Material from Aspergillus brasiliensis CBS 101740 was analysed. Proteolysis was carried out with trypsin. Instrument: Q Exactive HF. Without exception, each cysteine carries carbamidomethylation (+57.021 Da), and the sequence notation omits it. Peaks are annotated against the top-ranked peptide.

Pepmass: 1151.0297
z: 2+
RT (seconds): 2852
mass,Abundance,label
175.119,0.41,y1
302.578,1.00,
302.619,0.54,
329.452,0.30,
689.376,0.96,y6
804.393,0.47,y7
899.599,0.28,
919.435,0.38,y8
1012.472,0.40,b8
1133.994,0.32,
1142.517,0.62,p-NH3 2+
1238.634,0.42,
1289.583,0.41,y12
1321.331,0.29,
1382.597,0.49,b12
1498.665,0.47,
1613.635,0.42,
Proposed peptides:
1) YRGETLYEGPTDDDCAIGIR, probability 90%
Chemical formula: C97H149N27O36S | Calculated mass: 2300.0379 Da | Error: +3.0 ppm | Share of listed intensity explained: 51% | Bond coverage: 5 of 19 | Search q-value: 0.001 | Protein match: Elongation factor 2 (ASPBRDRAFT_400991, A0A1L9UWY7) | Position in protein: 340-359 | Taxon: Aspergillus brasiliensis | Observed mass: 2300.045 Da | Order not shown by the fragments: Y1-E8, G9-D12, C15-I19